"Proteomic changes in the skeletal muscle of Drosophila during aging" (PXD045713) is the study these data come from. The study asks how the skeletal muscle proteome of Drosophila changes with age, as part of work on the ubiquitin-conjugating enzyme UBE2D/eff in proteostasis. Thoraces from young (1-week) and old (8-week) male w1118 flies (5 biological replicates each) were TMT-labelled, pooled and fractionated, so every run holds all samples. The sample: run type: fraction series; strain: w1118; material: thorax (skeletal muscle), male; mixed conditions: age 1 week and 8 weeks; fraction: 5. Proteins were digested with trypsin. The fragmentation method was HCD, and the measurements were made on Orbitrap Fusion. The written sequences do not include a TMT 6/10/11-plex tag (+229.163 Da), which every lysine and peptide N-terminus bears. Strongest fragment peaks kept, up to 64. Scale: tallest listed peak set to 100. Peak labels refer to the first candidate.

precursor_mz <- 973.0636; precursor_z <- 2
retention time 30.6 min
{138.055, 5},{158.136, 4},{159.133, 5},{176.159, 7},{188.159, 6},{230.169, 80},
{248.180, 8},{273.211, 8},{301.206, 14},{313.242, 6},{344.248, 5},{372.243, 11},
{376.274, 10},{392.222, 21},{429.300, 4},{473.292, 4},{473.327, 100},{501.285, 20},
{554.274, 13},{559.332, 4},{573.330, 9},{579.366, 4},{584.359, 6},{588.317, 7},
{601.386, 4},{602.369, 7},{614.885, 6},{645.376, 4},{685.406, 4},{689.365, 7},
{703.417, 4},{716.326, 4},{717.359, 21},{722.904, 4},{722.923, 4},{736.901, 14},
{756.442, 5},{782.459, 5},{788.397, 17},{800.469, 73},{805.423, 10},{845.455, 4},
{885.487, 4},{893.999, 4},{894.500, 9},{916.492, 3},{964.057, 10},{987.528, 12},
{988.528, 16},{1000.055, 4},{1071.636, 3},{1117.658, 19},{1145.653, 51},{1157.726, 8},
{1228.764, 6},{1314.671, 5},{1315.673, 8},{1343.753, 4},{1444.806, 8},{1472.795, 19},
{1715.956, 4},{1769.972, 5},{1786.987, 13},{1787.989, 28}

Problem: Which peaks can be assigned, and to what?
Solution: 376.27 -> y(1) +K; 473.33 -> y(2) +P; 602.37 -> y(3) +E; 703.42 -> y(4) +T; 800.47 -> y(5) +P; 1157.73 -> y(6) +K; 579.37 -> y(6)(2+); 1228.76 -> y(7) +A; 614.89 -> y(7)(2+); 722.92 -> y(9)(2+) +SE; 301.21 -> b(1) +A; 372.24 -> b(2) +A; 501.29 -> b(3) +E; 588.32 -> b(4) +S; 717.36 -> b(5) +E; 788.40 -> b(6) +A; 1145.65 -> b(7) +K; 573.33 -> b(7)(2+); 1343.75 -> b(9) +PT; 1472.80 -> b(10) +E; 736.90 -> b(10)(2+); 584.36 -> y(3)-18; 685.41 -> y(4)-18; 782.46 -> y(5)-18; 273.21 -> a(1); 344.25 -> a(2); 473.29 -> a(3); 689.37 -> a(5); 1117.66 -> a(7); 1444.81 -> a(10); 964.06 -> parent-18(2+); 429.30 -> internal-AK; 645.38 -> internal-SEAK; 230.17 -> intact tag

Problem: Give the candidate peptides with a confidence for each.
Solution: {"AAESEAKPTEPK": 0.99}